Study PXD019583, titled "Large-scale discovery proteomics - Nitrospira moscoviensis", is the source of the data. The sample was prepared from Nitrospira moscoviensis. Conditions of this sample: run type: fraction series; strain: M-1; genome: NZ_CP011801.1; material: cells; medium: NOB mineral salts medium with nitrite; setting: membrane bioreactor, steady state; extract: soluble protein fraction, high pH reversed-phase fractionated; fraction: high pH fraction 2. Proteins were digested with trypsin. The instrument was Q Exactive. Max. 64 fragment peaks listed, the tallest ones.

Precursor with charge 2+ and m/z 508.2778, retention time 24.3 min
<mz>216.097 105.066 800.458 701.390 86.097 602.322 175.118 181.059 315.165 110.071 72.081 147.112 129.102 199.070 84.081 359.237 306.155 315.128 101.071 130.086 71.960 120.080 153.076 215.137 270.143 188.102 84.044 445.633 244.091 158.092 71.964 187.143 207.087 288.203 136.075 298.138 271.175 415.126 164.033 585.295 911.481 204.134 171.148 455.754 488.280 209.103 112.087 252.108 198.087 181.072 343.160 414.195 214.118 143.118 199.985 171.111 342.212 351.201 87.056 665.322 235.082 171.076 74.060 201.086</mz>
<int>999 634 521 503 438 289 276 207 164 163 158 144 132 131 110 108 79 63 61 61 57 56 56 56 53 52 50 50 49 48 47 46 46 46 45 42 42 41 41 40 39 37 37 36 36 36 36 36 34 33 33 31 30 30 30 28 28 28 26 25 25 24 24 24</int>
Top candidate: SQVVNEALR
Estimated confidence: 99%
Modifications: none
Molecular formula: C42H74N14O15
Theoretical neutral mass: 1014.5458 Da
Share of listed intensity explained: 64%
Organism: Nitrospira moscoviensis
Neutral mass: 1014.541 Da
Residues whose order the peaks leave open: S1-Q2
Fragment matches:
  175.118 y1
  288.203 y2
  359.237 y3
  488.280 y4
  602.322 y5
  701.390 y6
  351.201 y6(2+)
  800.458 y7
  216.097 b2
  315.165 b3
  158.092 y1-17
  271.175 y2-17
  342.212 y3-17
  585.295 y5-17
  911.481 y8-17
  455.754 y8-18(2+)
  198.087 b2-18
  199.070 b2-17
  298.138 b3-17
  188.102 a2
  201.086 int EA
  214.118 int VN
  244.091 int NE
  315.128 int NEA
  343.160 int VNE
  414.195 int VNEA
  72.081 immonium V
  84.044 immonium E-18
  86.097 immonium L/I
  87.056 immonium N
  101.071 immonium Q
  112.087 immonium R-17